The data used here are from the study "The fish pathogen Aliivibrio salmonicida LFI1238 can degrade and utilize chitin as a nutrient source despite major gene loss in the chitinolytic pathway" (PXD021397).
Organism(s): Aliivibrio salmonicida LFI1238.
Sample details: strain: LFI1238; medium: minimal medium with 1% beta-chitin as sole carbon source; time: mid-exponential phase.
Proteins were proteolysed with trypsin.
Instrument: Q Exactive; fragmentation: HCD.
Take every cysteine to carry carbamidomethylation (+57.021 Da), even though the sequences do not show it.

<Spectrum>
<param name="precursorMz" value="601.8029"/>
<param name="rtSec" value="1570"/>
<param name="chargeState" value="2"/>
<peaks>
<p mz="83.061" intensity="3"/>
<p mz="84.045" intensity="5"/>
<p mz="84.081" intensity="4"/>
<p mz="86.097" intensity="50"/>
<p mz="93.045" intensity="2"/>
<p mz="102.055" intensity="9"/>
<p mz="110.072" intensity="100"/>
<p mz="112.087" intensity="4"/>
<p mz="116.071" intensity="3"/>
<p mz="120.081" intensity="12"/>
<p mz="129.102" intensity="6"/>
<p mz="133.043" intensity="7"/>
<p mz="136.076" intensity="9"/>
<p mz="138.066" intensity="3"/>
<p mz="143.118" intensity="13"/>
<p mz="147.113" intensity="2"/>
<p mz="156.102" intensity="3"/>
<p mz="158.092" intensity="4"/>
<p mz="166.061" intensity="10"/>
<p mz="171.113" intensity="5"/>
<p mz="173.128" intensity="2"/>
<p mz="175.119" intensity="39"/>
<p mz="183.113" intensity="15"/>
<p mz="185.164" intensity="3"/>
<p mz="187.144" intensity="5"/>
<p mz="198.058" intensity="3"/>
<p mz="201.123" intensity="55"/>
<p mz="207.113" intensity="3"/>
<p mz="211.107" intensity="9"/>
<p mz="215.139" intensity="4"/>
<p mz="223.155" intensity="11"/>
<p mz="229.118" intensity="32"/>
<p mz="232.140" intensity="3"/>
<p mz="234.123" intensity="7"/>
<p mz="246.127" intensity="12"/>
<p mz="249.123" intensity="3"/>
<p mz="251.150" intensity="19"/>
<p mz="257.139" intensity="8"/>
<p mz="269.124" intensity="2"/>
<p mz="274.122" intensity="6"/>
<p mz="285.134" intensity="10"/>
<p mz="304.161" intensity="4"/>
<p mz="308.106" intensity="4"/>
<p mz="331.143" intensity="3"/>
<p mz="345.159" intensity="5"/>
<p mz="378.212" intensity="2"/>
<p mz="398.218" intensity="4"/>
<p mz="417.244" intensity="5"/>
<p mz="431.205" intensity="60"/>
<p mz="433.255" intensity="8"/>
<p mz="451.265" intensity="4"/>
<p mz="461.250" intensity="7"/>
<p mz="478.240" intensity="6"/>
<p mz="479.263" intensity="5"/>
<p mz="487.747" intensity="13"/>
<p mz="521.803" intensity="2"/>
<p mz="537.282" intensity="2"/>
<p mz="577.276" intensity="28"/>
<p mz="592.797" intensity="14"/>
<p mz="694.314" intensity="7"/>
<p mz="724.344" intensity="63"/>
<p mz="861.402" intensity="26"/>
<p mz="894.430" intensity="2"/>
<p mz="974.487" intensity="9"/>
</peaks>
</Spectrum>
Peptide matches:
- EVLHFCIER, 99%
Mods: only the fixed ones
Molecular formula: C53H83N15O15S
Precursor error: -0.1 ppm
Matched intensity: 81%
Bonds covered: 8 of 8
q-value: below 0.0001
Protein: ADP-L-glycero-D-manno-heptose-6-epimerase (hldD, B6EPB6)
Location: 99-107
Taxon: Aliivibrio salmonicida
Measured neutral mass: 1201.591 Da
Order not fixed by the main ion series: none
Fragment ions: 110.072 (imm(H)), 724.344 (y5), 431.205 (y6^2), 201.123 (a2), 86.097 (imm(L/I)), 175.119 (y1), 229.118 (b2), 577.276 (y4), 861.402 (y6), 251.150 (LH internal), 592.797 (prec-18^2), 487.747 (y7^2), 120.081 (imm(F)), 246.127 (CI-28 internal), 223.155 (LH-28 internal), 285.134 (HF internal), 102.055 (a1), 211.107 (b2-18), 974.487 (y7), 257.139 (HF-28 internal), 461.250 (b4-18), 133.043 (imm(C(cam))), 274.122 (CI internal), 84.045 (imm(E-18)), 479.263 (b4), 417.244 (y3), 308.106 (FC internal), 304.161 (y2), 158.092 (y1-17), 451.265 (a4), 112.087 (imm(R-17)), 398.218 (LHF internal), 537.282 (y8^2)